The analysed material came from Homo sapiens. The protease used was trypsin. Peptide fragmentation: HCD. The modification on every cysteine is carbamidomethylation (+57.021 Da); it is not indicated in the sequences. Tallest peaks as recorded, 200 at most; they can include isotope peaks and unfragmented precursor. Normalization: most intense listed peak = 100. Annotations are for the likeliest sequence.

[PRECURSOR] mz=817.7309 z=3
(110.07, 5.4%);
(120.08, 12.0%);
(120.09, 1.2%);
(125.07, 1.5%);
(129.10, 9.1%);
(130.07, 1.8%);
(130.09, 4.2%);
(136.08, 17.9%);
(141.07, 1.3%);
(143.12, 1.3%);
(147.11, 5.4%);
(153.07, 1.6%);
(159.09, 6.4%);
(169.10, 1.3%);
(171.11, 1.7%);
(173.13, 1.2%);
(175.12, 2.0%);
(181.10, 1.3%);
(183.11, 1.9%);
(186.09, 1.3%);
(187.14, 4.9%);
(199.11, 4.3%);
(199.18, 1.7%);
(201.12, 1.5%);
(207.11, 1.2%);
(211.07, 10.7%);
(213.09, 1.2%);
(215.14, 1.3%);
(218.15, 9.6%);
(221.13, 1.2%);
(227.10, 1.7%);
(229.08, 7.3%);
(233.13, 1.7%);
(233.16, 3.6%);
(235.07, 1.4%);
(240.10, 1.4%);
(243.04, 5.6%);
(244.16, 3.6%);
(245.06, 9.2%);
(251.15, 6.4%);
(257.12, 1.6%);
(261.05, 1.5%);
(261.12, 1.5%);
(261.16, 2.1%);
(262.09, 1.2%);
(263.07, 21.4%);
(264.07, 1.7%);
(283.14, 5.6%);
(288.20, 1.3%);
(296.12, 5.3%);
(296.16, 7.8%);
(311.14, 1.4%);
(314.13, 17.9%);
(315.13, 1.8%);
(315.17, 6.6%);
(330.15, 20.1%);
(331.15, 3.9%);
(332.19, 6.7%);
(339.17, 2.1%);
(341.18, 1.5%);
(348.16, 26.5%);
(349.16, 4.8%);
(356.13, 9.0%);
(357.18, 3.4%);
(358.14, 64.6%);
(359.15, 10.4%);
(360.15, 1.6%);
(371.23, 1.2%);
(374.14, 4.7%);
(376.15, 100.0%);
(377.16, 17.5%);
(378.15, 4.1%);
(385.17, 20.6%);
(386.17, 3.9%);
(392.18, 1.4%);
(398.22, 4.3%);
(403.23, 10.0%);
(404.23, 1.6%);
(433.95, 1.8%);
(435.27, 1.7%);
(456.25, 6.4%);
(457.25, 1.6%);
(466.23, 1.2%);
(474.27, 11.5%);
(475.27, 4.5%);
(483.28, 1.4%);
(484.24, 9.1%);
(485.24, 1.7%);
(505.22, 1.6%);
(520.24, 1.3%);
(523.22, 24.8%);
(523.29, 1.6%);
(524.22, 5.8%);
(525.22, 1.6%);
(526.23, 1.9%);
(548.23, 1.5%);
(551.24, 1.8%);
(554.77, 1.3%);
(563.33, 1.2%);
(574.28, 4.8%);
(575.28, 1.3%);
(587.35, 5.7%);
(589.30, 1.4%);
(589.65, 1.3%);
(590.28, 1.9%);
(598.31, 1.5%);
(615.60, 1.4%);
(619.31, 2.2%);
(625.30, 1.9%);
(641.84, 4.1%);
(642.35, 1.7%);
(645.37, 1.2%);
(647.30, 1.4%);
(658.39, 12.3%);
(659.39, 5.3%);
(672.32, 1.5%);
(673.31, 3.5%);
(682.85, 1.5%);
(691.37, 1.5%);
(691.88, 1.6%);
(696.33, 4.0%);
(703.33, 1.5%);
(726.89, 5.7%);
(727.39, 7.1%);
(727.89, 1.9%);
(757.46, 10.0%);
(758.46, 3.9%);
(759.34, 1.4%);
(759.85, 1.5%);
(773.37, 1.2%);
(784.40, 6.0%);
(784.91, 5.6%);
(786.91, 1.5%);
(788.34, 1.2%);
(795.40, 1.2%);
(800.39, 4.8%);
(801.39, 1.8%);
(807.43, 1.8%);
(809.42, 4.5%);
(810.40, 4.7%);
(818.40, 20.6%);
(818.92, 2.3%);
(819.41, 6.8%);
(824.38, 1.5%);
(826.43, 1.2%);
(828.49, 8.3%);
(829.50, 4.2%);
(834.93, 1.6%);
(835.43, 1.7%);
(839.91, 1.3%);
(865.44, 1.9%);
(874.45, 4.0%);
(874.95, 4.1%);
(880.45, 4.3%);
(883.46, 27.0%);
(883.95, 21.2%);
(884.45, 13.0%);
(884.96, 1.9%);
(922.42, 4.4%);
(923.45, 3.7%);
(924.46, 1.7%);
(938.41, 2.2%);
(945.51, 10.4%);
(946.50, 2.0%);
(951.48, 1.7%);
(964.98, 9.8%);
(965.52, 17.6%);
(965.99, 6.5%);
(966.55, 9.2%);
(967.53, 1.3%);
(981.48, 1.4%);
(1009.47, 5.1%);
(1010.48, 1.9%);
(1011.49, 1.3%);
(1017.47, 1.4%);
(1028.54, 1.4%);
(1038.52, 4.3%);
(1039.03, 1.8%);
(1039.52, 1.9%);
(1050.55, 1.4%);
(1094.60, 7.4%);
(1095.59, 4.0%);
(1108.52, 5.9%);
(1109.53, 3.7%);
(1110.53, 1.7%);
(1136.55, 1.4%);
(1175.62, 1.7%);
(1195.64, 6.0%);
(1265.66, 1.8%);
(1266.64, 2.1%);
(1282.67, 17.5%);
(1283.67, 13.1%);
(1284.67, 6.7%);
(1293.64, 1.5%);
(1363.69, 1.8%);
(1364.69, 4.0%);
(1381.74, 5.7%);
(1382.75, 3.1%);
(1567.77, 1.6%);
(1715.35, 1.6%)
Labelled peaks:
ion	m/z
y1 +K	147.11
y2 +A	218.15
y3 +N	332.19
y4 +A	403.23
y5 +A	474.27
y6 +L	587.35
y7 +A	658.39
y8 +V	757.46
y9 +A	828.49
y10^2 +H	483.28
y11 +E	1094.60
y12 +T	1195.64
y13 +S	1282.67
y13^2	641.84
y14 +V	1381.74
y14^2	691.37
y15^2 +A	726.89
y16^2 +D	784.40
y17^2 +T	834.93
y18^2 +P	883.46
y19^2 +Y	964.98
y20^2 +F	1038.52
b2 +CT	262.09
y1-18	129.10
y1-17	130.09
y2-17	201.12
y3-17	315.17
y18-18^2	874.45
b21-17^2	1108.52
internal-AAN	257.12
internal-PTD-18	296.12
internal-PTD	314.13
internal-PTDA	385.17
internal-PTDAV	484.24
imm H	110.07
imm F	120.08
imm Y	136.08
internal-PTD 13C	315.13
internal-PTDA 13C	386.17
y4 13C	404.23
y5 13C	475.27
internal-PTDAV 13C	485.24
y7 13C	659.39
y14^2 13C	691.88
y15^2 13C	727.39
y15^2 13C2	727.89
y8 13C	758.46
y16^2 13C	784.91
y9 13C	829.50
y17^2 13C	835.43
y18-18^2 13C	874.95
y18^2 13C	883.95
y18^2 13C2	884.45
y13 13C	1283.67
y13 13C2	1284.67
y14 13C	1382.75
Plausible peptides:
  CTIFYPTDAVSTEHAVALAANAK with an M+1 precursor (highly likely)
PTMs: only the fixed ones
Molecular formula: C108H168N28O35S
Calculated mass: 2449.1948 Da
Share of listed intensity explained: 37%
Observed mass: 2450.171 Da (M+1 peak)